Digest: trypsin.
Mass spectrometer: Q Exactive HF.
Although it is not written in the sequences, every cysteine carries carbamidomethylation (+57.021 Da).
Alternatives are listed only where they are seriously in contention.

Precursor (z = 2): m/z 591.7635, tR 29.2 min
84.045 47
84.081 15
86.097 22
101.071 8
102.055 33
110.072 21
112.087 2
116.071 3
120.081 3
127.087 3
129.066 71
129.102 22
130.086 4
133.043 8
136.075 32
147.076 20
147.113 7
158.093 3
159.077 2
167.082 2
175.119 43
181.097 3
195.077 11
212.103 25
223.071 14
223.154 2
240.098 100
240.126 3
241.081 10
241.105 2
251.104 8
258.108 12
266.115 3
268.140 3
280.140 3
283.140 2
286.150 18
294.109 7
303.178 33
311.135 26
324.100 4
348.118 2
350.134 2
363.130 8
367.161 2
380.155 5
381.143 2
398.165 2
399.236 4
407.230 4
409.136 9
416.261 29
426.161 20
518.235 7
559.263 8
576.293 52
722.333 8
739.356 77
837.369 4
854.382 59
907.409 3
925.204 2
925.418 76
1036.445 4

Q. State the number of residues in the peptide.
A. Length: 9 residues.

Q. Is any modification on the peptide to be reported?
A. Negative.

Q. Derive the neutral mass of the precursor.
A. 1181.512 Da = 2 × (m/z − 1.00728).

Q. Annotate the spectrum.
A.
y_1 +R: 175.119
y_2 +Q: 303.178
y_3 +I: 416.261
y_4 +C: 576.293
y_5 +Y: 739.356
y_6 +D: 854.382
y_7 +A: 925.418
b_2 +EQ: 258.108
y_1-17: 158.093
y_2-17: 286.150
y_3-17: 399.236
y_4-17: 559.263
y_4-17(2+): 280.140
y_5-17: 722.333
y_7-18: 907.409
y_8-17: 1036.445
y_8-18(2+): 518.235
b_2-18: 240.098
b_2-17: 241.081
b_3-18: 311.135
b_4-18: 426.161
a_1: 102.055
int(YC): 324.100
int(ADY): 350.134
E-18 immonium: 84.045
L/I immonium: 86.097
Q immonium: 101.071
R-17 immonium: 112.087
C(cam) immonium: 133.043
Y immonium: 136.075

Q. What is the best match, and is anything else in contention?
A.
#1 EQADYCIQR	very strong, 99%

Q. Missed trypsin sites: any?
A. None present.